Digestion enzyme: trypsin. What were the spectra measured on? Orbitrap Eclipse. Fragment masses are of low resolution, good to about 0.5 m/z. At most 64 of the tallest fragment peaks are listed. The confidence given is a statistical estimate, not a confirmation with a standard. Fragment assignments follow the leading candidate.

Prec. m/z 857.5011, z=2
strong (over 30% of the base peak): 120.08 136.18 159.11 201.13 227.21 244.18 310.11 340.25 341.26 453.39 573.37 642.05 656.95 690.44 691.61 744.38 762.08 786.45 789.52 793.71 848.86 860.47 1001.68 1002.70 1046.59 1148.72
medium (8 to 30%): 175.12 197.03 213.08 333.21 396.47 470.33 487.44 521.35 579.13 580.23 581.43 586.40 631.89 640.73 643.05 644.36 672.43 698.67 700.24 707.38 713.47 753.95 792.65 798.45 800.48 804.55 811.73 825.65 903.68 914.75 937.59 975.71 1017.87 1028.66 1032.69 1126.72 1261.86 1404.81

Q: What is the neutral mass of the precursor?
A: With 1.00728 as the proton mass, (m/z − 1.00728) × 2 = 1712.988 Da.

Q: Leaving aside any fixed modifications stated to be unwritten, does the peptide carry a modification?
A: Yes, it carries oxidation on M6.

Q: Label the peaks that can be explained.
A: 175.12 y1 | 396.47 y8 2+ | 1001.68 y10 | 1148.72 y11 | 744.38 y14 2+ | 227.21 b2 | 340.25 b3 | 453.39 b4 | 713.47 b6 | 244.18 y2-H2O | 848.86 precursor-H2O 2+ | 1002.70 y10 iso1

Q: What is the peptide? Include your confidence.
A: LLLLLM(ox)PLASAATQSR (0.99)

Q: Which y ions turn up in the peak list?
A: y1, y8, y10, y11 and y14.